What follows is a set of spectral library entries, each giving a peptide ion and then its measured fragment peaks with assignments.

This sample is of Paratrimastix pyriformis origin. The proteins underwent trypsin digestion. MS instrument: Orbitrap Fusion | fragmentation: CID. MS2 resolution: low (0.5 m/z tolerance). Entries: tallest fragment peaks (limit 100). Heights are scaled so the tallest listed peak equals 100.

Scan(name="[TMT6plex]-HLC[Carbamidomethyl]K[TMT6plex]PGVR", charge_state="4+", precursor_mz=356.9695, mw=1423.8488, mz=np.array([131.24,133.08,158.13,170.17,173.21,175.20,183.25,184.26,214.78,226.60,229.27,230.28,231.14,237.27,240.71,246.01,249.29,257.14,270.08,270.79,272.33,274.25,275.22,276.03,280.35,288.33,293.69,294.34,297.63,302.97,306.77,307.37,312.29,313.32,314.23,316.36,320.10,320.82,323.96,325.62,330.35,331.36,332.50,333.30,334.30,336.07,337.01,339.35,340.57,341.30,342.30,346.13,347.82,350.92,351.61,366.22,367.27,368.26,376.48,384.65,386.32,393.27,393.91,394.66,399.40,401.41,402.56,408.30,410.27,411.32,417.64,420.36,423.96,427.32,428.28,429.33,455.99,456.68,457.32,458.01,464.65,473.35,474.55,479.01,480.29,481.30,485.39,499.39,518.39,529.93,531.06,546.28,631.31]), intensity=np.array([2,5,1,8,3,5,1,7,25,1,2,37,2,1,3,1,6,2,3,9,1,5,15,2,1,2,2,1,1,27,31,4,3,6,1,13,1,36,17,1,6,13,1,100,10,1,2,6,2,2,2,1,1,16,1,1,41,3,1,10,2,56,8,1,2,2,2,3,1,3,3,1,8,4,87,12,4,2,4,3,3,49,1,1,13,2,5,33,3,17,1,2,2]), annotation=["","","","","","y1","","","y4++","","","","","","","","","","","","","y2","","","","","","","","","","","","","","","","b3++","","","","y3","","b4+++","","","","a1","","","","","","","","","b1","b1 isotope","","","","y5++","","","","","","","","","","","","","y4","y4 isotope","","","","","","y6++","","","b2","b2 isotope","","b4++","","y7++","","",""])
Confidence in the match: 99%

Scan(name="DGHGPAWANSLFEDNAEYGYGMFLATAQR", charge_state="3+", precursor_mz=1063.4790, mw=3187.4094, mz=np.array([374.23,475.24,546.21,547.33,659.32,680.47,689.37,692.02,721.35,789.53,792.32,797.37,799.55,806.54,807.65,823.16,833.36,841.62,842.26,889.22,892.96,897.40,898.42,906.43,907.31,911.52,914.84,922.14,937.30,938.40,968.90,970.14,971.09,973.63,977.10,979.58,980.87,987.63,988.62,994.57,995.67,996.71,999.69,1000.35,1001.06,1007.59,1008.76,1016.00,1016.77,1024.61,1040.53,1042.23,1045.68,1051.74,1088.55,1089.75,1098.12,1099.10,1106.38,1107.53,1108.97,1118.49,1126.67,1157.57,1158.68,1174.63,1179.08,1183.38,1184.02,1192.22,1193.61,1214.66,1215.68,1216.76,1253.53,1254.65,1256.60,1257.52,1265.82,1313.83,1322.41,1323.30,1340.76,1349.36,1357.81,1358.65,1359.50,1377.77,1378.80,1379.75,1382.61,1383.64,1399.43,1400.25,1408.10,1408.83,1426.29,1435.33,1506.77,1508.22]), intensity=np.array([9,26,37,12,40,8,21,12,10,8,10,9,14,76,20,8,14,11,20,19,9,17,23,37,17,8,9,15,25,13,14,9,8,8,9,29,8,11,42,100,23,13,12,8,8,17,12,15,10,13,8,14,12,19,11,24,28,13,9,10,10,9,26,36,17,11,12,11,15,62,10,84,44,11,16,10,21,15,40,28,47,10,8,31,58,46,11,50,33,15,13,8,16,22,15,25,12,18,14,42]), annotation=["y3","y4","y5","y5 isotope","y6","y12-H2O++","","b13++","b7","","b8","","","y7 or b15++","","","","","b16++","","","","","b9 or b17++","","","","","","","","","","","","","","","","y9","y9 isotope","","","","","","","","","","","y18++","","","b11-H2O","","b20++","","b11","","","","b21++","y10","y10 isotope","","","","","b22++","","y11","y11 isotope","","b12","b12 isotope","","","b23++","","b24++","","","","b25++","","","y12","y12 isotope","","b13","b13 isotope","","","b26++","","","","y13",""])
Confidence in the match: 99%